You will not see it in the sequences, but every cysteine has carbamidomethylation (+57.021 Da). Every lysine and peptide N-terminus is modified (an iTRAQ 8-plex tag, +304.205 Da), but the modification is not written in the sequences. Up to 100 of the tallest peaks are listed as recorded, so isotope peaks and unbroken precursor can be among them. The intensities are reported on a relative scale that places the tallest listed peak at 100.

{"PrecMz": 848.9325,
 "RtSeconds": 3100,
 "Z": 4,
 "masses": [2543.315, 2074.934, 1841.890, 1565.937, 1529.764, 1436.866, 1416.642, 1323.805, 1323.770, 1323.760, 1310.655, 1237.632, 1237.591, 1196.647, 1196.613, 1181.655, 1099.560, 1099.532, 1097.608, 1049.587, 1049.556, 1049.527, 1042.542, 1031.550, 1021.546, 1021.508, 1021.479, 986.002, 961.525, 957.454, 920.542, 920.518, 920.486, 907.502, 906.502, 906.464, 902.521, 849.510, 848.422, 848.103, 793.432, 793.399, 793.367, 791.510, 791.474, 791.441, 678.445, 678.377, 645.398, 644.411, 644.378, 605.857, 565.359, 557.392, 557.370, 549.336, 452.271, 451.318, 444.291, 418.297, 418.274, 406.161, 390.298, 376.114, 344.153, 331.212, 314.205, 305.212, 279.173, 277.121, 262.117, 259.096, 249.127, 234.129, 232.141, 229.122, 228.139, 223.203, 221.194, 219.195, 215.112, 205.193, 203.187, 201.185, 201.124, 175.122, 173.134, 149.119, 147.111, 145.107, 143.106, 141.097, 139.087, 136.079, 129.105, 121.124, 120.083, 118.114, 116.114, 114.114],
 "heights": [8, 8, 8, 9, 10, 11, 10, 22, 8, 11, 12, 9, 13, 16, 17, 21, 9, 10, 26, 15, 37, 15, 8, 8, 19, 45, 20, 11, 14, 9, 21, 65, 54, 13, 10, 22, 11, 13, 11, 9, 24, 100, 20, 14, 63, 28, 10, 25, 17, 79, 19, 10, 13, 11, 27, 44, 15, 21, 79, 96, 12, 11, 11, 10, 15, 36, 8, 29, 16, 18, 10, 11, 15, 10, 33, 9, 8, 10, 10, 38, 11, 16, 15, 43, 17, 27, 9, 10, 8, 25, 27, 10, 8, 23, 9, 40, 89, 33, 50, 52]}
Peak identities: 793.40 b4, 418.30 b1, 444.29 y4, 644.41 y6, 920.52 y8, 791.47 y7, 114.11 reporter, 116.11 reporter, 1021.51 b6, 549.34 b2, 1049.56 y9, 331.21 y3, 118.11 reporter, 232.14 y2, 305.21 tag ion, 175.12 y1, 557.37 y5, 678.38 b3, 201.12 int SI, 1196.65 y10, 1310.66 y11, 406.16 int FEE, 390.30 a1, 215.11 y2-17, 902.52 y8-18, 376.11 int MED, 906.50 b5, 262.12 int NF, 1031.55 y9-18, 314.21 int SIL
First choice: IMEDLDTNGDKELNFEEFSILVGR
Match confidence: very strong, 99%
PTMs: only the fixed ones | Calculated mass: 3391.7431 Da | Precursor mass error: -12.4 ppm | Backbone bonds with an ion: 17 of 23 | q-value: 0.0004 | Source protein: Protein S100-A9 (A0ABI7X6K8) | Position in protein: 138-161

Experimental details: Sample source (organism): Felis catus. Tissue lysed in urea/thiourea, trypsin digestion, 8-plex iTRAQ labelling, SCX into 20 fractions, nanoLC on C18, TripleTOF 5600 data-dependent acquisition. The sample: time: 7 days post-infection. Enzymatic digestion was performed using trypsin. Spectrometer: TripleTOF 5600.